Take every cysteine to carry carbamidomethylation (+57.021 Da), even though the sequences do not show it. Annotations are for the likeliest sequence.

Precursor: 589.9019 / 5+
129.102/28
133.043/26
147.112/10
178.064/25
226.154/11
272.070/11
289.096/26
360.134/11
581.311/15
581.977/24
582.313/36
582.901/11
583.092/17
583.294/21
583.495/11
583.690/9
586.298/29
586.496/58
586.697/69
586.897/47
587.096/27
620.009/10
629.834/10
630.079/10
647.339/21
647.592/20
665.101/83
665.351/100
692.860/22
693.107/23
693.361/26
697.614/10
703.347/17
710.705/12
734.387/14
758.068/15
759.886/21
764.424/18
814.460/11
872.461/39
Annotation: 147.11 y1 +K, 581.31 y11++, 703.35 y13++ +DE, 759.89 y14++ +L, 872.46 y16++ +PK, 581.98 y16+++, 710.71 y19+++ +CLL, 734.39 y20+++ +A, 758.07 y21+++ +A, 289.10 b2 +CQ, 360.13 b3 +A, 129.10 y1-H2O, 272.07 b2-NH3, 133.04 a1, 586.30 precursor-H2O^5, 586.50 precursor-NH3^5, 582.31 y16+++ 13C, 586.70 precursor-NH3^5 13C, 586.90 precursor-NH3^5 13C2, 587.10 precursor-NH3^5 13C3
Likeliest peptide: CQAADKAACLLPKLDELRDEGKASSAK
Probability correct: 0.90
Error: -0.5 ppm
Cleavages seen: 10 of 26
Organism: Homo sapiens
Order not shown by the fragments: C1-Q2, A4-K6, C9-L11, P12-K13, D15-E16, L17-A26

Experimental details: The analysed material came from Homo sapiens. Fragmentation | HCD.